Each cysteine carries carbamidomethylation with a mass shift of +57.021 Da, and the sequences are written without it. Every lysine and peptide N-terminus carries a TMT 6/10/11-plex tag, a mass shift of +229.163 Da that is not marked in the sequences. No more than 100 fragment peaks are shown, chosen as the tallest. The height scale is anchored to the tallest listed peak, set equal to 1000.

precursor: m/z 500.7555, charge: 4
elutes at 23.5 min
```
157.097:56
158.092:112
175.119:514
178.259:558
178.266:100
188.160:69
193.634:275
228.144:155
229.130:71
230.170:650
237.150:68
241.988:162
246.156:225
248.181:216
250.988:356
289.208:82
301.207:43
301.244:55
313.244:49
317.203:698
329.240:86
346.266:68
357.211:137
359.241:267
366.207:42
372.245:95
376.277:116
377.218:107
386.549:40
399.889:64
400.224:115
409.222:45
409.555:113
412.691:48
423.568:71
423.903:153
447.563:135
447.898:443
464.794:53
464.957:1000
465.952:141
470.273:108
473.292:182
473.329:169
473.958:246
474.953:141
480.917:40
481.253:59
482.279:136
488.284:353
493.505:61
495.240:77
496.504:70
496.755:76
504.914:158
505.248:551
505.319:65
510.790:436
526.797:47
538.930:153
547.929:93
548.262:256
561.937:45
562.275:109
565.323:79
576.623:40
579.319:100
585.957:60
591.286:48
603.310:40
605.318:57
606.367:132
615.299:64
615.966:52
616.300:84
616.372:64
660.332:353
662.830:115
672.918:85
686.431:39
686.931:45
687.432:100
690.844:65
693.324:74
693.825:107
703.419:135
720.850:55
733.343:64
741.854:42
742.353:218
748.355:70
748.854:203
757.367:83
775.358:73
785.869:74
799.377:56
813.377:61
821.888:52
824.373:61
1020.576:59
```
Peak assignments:
y1+: 175.119
y2+: 246.156
y3+: 359.241
y4+: 488.284
y5+: 603.310
y6+: 660.332
y7+: 775.358
y15+++: 561.937
b1+: 317.203
b8+++: 366.207
b9+++: 409.222
b10+++: 447.563
b12+++: 504.914
b13+++: 547.929
y1-NH3+: 158.092
y2-H2O+: 228.144
y2-NH3+: 229.130
y4-H2O+: 470.273
y12-NH3++: 693.324
y13-NH3++: 741.854
b11-NH3++: 690.844
b12-NH3++: 748.355
a1+: 289.208
a3+: 473.292
precursor-NH3++++: 496.504
tag ion: 230.170
precursor-NH3++++ iso1: 496.755
y12-NH3++ iso1: 693.825
Leading candidate: SPSPGRREEDGDELAR
Chance of being right: 0.99
Mods: only the fixed ones | Chemical formula: C78[13C]4H135N26[15N]O31 | Theoretical neutral mass: 1998.9922 Da | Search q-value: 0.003 | Observed mass: 1998.993 Da

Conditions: Source organism: Cricetulus griseus. Experimental condition: tmt channels: CHO-K1-IgG cells, CHL-YN-IgG cells, lung tissue (triplicates); fraction: 12. Digestion protease: trypsin. Run on Orbitrap Fusion Lumos, fragmented with HCD.